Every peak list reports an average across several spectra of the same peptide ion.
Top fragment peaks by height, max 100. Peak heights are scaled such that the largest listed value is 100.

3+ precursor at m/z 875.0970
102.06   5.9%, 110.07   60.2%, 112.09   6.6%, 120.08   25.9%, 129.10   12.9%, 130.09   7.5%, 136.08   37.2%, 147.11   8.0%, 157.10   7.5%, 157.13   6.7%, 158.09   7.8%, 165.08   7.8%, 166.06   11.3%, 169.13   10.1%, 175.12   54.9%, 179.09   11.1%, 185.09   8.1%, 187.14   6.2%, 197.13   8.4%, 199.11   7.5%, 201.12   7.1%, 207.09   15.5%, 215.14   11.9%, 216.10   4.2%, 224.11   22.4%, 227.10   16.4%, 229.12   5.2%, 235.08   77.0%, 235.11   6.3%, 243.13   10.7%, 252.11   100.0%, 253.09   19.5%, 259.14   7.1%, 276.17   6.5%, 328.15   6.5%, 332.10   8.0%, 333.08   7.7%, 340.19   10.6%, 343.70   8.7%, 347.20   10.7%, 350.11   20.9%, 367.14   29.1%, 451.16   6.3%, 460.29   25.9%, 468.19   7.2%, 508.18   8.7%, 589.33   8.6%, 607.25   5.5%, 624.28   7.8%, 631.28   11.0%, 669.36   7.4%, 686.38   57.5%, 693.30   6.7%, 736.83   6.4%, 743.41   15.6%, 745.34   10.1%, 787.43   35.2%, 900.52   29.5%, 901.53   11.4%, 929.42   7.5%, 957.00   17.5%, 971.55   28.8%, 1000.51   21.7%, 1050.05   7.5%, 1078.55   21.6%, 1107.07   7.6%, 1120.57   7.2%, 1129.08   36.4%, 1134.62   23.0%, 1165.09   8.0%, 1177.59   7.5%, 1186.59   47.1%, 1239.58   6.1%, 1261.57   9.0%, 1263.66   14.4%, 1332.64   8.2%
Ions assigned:
ion	m/z
y1 +R	175.12
y2 +T	276.17
y3 +A	347.20
y4 +I	460.29
y5 +E	589.33
y6 +P	686.38
y6^2	343.70
y7 +T	787.43
y8 +I	900.52
y9 +A	971.55
y10 +Y	1134.62
y18^2	957.00
y19^2 +S	1000.51
y20^2 +V	1050.05
y21^2 +G	1078.55
y22^2 +T	1129.08
y23^2 +D	1186.59
b2 +NH	252.11
b3 +D	367.14
b4 +T	468.19
b6 +GV	624.28
b13	1239.58
b15^2 +VE[Cation:Na]	745.34
y1-NH3	158.09
y2-NH3	259.14
y6-NH3	669.36
y22-NH3^2	1120.57
y23-H2O^2	1177.59
b2-NH3	235.08
b3-NH3	350.11
b4-NH3	451.16
b5-NH3	508.18
b6-NH3	607.25
b7-H2O	693.30
b15-NH3^2	736.83
a2	224.11
internal GV-CO	129.10
internal GV	157.10
internal PV-CO	169.13
internal SP	185.09
internal IT-CO	187.14
internal PV	197.13
internal TP	199.11
internal IT	215.14
internal PE	227.10
internal YA	235.11
internal EI	243.13
internal HD	253.09
internal TPE	328.15
internal PEI	340.19
immonium E	102.06
immonium H	110.07
immonium R-NH3	112.09
immonium F	120.08
immonium Y	136.08
y8 M+1	901.53
Sequence: NHDTGVSPVFAGGVEYAITPEIATR with a sodium ion in place of a proton (+21.982 Da) (unlocalised) (0.99)
Protein match: Outer membrane protein A (ompA, P0A910)
Protein positions: 135-159
Taxon: Escherichia coli

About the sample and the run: The sample derives from Escherichia coli. The method of fragmentation was HCD.